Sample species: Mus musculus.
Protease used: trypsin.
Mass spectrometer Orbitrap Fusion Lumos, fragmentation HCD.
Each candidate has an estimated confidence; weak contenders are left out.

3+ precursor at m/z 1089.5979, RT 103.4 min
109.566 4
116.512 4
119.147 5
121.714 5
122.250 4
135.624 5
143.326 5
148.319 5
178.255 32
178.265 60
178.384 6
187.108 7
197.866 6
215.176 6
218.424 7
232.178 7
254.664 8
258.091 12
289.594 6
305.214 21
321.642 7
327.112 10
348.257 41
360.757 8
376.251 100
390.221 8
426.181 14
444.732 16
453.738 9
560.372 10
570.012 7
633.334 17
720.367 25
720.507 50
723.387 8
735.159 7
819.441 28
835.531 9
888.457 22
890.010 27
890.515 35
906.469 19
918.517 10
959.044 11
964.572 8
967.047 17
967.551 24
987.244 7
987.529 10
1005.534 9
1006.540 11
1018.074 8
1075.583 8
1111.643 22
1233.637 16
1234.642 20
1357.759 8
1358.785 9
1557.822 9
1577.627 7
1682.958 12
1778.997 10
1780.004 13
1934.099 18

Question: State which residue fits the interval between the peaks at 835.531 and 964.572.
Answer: Difference 129.041, in line with glutamate (E) (residue mass 129.043).

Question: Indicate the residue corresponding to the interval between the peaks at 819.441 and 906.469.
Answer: A difference of 87.028 is observed; it matches serine (S), residue mass 87.032.

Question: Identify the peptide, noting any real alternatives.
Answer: (tmtpro)-APC(cam)SVSVLDTPGPPINFVFEDIRK(tmtpro), very strong

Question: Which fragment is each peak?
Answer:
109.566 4 n/a
116.512 4 n/a
119.147 5 n/a
121.714 5 n/a
122.250 4 n/a
135.624 5 n/a
143.326 5 n/a
148.319 5 n/a
178.255 32 n/a
178.265 60 n/a
178.384 6 n/a
187.108 7 int SV
197.866 6 n/a
215.176 6 n/a
218.424 7 n/a
232.178 7 n/a
254.664 8 n/a
258.091 12 int PC(cam)
289.594 6 n/a
305.214 21 whole tag
321.642 7 n/a
327.112 10 n/a
348.257 41 a1
360.757 8 y3 2+
376.251 100 b1
390.221 8 n/a
426.181 14 n/a
444.732 16 n/a
453.738 9 n/a
560.372 10 n/a
570.012 7 n/a
633.334 17 b3
720.367 25 b4
720.507 50 y3
723.387 8 n/a
735.159 7 n/a
819.441 28 b5
835.531 9 y4
888.457 22 b6-H2O
890.010 27 y12 2+
890.515 35 y12 2+ M+1
906.469 19 b6
918.517 10 y13 2+
959.044 11 n/a
964.572 8 y5
967.047 17 y14 2+
967.551 24 y14 2+ M+1
987.244 7 n/a
987.529 10 b7-H2O
1005.534 9 b7
1006.540 11 b7 M+1
1018.074 8 n/a
1075.583 8 n/a
1111.643 22 y6
1233.637 16 b9
1234.642 20 b9 M+1
1357.759 8 n/a
1358.785 9 n/a
1557.822 9 n/a
1577.627 7 n/a
1682.958 12 n/a
1778.997 10 y12
1780.004 13 y12 M+1
1934.099 18 n/a

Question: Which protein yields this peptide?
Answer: Titin (Ttn, A2ASS6), residues 16581 to 16604.